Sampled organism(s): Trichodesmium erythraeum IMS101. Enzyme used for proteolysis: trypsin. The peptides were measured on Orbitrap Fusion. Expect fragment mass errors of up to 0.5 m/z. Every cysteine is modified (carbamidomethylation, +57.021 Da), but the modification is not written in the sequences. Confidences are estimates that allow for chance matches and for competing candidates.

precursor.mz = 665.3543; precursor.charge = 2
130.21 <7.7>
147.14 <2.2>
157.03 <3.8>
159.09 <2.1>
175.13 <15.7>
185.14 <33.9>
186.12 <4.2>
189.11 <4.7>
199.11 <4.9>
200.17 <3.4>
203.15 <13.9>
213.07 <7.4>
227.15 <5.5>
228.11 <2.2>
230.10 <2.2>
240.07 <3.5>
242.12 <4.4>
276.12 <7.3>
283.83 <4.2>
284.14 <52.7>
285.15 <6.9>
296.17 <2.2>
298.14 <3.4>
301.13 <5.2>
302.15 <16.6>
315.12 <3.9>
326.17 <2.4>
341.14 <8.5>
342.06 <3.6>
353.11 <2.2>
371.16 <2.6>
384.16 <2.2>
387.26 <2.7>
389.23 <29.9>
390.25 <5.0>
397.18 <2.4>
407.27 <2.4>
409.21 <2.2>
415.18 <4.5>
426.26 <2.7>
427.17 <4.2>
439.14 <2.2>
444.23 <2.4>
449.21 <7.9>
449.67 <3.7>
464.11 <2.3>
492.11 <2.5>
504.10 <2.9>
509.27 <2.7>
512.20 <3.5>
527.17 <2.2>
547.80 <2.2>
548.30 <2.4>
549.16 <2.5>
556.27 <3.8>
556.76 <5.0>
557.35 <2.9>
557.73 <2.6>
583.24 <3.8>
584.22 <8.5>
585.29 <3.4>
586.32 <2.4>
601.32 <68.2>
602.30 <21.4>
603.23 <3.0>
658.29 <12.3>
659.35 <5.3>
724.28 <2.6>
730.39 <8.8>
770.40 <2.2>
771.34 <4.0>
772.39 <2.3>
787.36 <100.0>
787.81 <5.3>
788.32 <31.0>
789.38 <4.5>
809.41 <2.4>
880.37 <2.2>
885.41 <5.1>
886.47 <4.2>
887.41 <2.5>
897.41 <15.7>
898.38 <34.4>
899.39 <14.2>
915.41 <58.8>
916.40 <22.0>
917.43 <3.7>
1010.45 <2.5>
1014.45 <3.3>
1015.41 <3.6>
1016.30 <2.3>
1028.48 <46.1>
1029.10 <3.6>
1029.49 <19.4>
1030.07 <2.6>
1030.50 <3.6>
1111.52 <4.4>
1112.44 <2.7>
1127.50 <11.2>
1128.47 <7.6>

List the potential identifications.
  TTVIQGEPDITR (99%)

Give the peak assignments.
787.36: y_7 | 601.32: y_5 | 915.41: y_8 | 284.14: b_3-H2O | 1028.48: y_9 | 898.38: y_8-NH3 | 185.14: b_2-H2O | 389.23: y_3 | 916.40: y_8 isotope | 602.30: y_5 isotope | 302.15: b_3 | 175.13: y_1 or a_2 | 897.41: y_8-H2O | 899.39: y_8-NH3 isotope | 203.15: b_2 | 1127.50: y_10 | 730.39: y_6 | 584.22: y_5-NH3 | 1128.47: y_10 isotope | 276.12: y_2 | 390.25: y_3 isotope | 415.18: b_4 | 585.29: y_5-NH3 isotope | 387.26: a_4 | 809.41: b_8-NH3 | 397.18: b_4-H2O

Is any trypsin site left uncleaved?
No missed cleavages.

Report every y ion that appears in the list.
y2, y3, y5, y6, y7, y8, y9 and y10.

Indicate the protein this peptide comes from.
Conserved TM helix (Tery_0500, Q118W9), residues 390 to 401.

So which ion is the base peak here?
The ion y_7 accounts for m/z 787.36: the last 7 residues (GEPDITR), charge 1+.